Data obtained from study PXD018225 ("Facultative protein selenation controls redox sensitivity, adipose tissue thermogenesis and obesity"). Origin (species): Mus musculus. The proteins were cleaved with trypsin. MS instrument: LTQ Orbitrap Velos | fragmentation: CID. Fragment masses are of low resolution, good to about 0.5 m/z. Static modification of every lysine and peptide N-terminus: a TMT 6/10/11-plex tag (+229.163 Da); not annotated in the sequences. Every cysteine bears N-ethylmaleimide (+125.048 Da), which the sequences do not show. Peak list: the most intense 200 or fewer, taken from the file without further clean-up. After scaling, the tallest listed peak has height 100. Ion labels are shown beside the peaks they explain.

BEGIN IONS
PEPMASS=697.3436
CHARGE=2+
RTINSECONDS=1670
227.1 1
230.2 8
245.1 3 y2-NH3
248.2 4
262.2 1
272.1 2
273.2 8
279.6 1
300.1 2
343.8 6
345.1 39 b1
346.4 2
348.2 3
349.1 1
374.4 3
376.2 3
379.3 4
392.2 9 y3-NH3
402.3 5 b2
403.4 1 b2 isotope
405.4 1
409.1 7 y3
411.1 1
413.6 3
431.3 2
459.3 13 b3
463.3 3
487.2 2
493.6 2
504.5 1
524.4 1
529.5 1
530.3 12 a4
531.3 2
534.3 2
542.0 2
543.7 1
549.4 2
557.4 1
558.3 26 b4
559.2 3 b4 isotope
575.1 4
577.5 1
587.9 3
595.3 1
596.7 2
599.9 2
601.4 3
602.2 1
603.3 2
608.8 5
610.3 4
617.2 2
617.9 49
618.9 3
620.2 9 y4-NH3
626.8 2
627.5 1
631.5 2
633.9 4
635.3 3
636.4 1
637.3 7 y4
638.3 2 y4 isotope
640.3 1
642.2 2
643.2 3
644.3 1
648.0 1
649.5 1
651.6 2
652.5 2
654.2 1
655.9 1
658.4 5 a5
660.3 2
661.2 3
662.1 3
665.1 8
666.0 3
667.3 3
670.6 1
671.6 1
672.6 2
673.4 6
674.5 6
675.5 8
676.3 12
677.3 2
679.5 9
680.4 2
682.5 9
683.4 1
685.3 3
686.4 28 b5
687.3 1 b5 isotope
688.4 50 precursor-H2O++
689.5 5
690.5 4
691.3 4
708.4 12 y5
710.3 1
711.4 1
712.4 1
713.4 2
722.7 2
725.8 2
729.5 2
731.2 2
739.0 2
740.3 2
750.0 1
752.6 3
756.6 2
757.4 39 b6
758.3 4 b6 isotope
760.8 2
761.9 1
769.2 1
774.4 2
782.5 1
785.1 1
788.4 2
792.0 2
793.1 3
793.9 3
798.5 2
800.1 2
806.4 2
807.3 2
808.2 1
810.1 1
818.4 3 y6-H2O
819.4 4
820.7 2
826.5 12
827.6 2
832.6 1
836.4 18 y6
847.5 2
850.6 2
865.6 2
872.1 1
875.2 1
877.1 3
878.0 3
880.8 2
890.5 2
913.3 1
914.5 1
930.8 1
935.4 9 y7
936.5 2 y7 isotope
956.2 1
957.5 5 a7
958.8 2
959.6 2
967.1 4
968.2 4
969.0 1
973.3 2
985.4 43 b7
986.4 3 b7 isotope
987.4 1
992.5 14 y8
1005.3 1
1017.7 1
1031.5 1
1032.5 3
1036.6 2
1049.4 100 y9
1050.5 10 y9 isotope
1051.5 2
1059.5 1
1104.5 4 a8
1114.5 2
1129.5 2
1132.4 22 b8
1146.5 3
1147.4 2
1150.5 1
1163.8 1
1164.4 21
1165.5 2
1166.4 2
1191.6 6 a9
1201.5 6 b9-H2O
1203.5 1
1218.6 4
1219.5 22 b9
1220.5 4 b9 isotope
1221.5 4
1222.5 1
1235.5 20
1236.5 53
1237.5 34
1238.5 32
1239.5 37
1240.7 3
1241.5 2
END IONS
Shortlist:
* DGGVQACFSR [0.99]
Modified residues: only the fixed ones; Precursor mass error: +4.8 ppm; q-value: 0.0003; Protein match: Guanine nucleotide-binding protein G(i) subunit alpha-3 (Gnai3, Q9DC51); Location: 133-142; Measured neutral mass: 1392.673 Da; Order not shown by the fragments: none